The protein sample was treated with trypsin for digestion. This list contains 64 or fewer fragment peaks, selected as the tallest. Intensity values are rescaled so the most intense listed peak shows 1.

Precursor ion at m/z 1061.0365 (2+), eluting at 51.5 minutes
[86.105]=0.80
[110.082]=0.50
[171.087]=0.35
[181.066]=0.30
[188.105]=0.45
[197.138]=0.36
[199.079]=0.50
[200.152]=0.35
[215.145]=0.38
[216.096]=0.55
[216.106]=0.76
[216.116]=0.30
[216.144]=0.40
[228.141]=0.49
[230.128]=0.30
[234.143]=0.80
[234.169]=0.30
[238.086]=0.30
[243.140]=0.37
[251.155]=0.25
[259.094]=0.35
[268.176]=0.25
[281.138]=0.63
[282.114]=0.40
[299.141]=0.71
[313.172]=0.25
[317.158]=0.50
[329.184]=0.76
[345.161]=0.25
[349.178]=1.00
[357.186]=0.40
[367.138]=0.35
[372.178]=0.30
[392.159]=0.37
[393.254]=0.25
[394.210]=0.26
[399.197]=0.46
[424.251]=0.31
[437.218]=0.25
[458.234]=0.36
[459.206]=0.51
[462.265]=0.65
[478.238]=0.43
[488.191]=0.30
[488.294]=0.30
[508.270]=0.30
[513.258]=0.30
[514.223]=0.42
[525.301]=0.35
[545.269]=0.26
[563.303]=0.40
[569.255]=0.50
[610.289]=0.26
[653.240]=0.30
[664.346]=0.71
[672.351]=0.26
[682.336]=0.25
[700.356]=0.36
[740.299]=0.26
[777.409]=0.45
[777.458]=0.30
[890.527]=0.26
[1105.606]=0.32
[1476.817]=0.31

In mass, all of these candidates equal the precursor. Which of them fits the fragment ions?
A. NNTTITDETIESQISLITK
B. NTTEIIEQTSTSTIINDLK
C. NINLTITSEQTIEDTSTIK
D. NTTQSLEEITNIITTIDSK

It's D: NTTQSLEEITNIITTIDSK.

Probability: 99%
Fragment ions:
234.143	y2
349.178	y3
462.265	y4
563.303	y5
664.346	y6
777.458	y7
890.527	y8
1105.606	y10
1476.817	y13
216.096	b2
317.158	b3
216.144	y2-18
199.079	b2-17
299.141	b3-18
514.223	b5-18
188.105	a2
329.184	internal-QSL
372.178	internal-LEE
458.234	internal-QSLE
459.206	internal-SLEE